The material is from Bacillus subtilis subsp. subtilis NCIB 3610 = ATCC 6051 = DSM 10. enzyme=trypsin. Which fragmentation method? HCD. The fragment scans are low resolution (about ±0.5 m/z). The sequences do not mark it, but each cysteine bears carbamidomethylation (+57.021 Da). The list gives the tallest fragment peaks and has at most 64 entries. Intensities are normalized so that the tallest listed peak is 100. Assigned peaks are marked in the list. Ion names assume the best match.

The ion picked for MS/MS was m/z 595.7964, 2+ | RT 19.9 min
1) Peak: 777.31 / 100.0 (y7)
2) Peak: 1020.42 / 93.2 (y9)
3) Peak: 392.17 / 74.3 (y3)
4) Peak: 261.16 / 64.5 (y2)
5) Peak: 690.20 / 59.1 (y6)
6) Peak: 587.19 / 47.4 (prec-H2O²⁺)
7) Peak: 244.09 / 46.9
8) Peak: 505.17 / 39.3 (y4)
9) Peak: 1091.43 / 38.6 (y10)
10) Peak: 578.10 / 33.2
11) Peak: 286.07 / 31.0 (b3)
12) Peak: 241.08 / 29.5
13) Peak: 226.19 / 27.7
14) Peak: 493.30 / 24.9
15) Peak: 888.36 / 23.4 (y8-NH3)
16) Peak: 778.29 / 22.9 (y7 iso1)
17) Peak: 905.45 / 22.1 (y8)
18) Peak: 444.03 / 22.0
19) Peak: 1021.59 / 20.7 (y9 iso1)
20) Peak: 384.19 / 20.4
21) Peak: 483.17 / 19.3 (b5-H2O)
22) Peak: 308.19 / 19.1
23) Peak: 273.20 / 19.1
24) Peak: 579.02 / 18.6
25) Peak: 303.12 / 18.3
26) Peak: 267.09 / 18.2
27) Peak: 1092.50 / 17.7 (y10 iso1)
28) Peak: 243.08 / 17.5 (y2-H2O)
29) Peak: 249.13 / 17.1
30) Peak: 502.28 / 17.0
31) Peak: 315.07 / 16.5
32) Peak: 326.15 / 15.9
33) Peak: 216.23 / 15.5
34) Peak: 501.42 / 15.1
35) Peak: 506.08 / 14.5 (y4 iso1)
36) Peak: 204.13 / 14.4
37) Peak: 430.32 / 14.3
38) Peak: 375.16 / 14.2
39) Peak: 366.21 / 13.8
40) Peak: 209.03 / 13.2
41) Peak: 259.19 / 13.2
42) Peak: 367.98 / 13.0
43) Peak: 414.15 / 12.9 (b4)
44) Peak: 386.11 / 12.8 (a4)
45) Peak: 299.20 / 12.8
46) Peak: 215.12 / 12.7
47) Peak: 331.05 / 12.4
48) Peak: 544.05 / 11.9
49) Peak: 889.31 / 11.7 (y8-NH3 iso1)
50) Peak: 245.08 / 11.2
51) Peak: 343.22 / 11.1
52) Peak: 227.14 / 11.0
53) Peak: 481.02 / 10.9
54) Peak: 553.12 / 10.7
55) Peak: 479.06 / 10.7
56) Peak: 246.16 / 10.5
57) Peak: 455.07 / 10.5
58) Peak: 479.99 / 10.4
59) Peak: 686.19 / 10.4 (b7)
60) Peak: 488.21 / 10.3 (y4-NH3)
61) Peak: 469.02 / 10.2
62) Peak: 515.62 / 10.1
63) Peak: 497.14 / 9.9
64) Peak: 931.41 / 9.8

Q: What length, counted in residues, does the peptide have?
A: Number of residues: 11.

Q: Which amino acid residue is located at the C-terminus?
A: Lysine, symbol K.

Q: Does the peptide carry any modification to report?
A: None to report.

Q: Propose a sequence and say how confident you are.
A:
1) VADQSGQIMNK: 99%

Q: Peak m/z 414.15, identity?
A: The signal at m/z 414.15 corresponds to b4, namely the first 4 residues (VADQ), charge 1+.